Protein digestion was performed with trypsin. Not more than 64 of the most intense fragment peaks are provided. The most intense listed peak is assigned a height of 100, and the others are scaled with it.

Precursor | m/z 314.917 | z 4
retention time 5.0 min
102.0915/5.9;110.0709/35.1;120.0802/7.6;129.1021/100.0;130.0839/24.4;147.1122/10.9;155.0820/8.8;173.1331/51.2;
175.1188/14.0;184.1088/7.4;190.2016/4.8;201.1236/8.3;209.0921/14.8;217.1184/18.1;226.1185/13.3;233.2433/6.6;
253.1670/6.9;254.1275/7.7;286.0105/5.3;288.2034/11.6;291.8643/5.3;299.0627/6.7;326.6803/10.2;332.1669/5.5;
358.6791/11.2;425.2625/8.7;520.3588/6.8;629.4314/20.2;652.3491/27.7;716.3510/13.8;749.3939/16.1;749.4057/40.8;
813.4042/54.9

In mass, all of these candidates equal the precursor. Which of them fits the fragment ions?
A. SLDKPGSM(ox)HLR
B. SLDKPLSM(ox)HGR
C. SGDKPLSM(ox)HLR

SLDKPGSM(ox)HLR (A). b and y ions matched to peaks: 7 for A, 5 for B and 3 for C.

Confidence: secure
Fragment assignments:
- 110.0709: immonium H
- 175.1188: y1
- 201.1236: b2
- 288.2034: y2
- 326.6803: y6-CH4SO(2+)
- 358.6791: y6(2+)
- 425.2625: y3
- 652.3491: y6-CH4SO
- 716.3510: y6
- 749.4057: y7-CH4SO
- 813.4042: y7